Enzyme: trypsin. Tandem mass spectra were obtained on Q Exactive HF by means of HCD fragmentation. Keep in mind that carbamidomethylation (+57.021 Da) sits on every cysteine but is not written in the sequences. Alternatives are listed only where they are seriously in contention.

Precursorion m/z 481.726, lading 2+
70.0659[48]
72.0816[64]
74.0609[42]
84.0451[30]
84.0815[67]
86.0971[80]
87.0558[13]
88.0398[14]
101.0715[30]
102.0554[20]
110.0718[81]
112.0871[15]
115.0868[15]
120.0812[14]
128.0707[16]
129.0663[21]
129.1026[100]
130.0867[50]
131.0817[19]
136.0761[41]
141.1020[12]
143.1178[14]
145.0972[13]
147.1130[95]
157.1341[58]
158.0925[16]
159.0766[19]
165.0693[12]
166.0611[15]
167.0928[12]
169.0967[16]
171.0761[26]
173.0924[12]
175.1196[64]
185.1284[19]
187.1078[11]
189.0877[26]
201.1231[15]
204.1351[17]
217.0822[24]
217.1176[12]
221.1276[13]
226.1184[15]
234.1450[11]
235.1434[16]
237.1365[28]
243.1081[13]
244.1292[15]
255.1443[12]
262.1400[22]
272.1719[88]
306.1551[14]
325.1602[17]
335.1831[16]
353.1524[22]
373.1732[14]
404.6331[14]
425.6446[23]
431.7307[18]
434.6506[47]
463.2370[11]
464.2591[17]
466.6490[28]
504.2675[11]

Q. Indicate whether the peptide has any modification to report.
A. No, none.

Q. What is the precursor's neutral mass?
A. Taking the proton mass 1.00728 off the m/z and then multiplying by 2 gives 961.437 Da.

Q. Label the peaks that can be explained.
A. y1 +K = 147.11, y2 +D = 262.14, y4 +LE = 504.27, b2 +TD = 217.08, y1-H2O = 129.10, y1-NH3 = 130.09, y2-H2O = 244.13, y3-H2O = 373.17, a1 = 74.06, a2 = 189.09, Imm-E-H2O = 84.05, Imm-K-NH3 = 84.08, Imm-L/I = 86.10, Imm-N = 87.06, Imm-D = 88.04, Imm-Q = 101.07, Imm-E = 102.06

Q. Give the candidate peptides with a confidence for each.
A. TDNQLEDK
Posterior probability: 95%

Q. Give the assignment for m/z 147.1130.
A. It is y1 at m/z 147.1130: the last residue (K), charge 1+.

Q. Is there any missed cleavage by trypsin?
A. Missed sites: 0.

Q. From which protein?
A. Ribosomal RNA small subunit methyltransferase nep-1 (emg-1, Q9XX15, Caenorhabditis elegans), residues 18 to 25.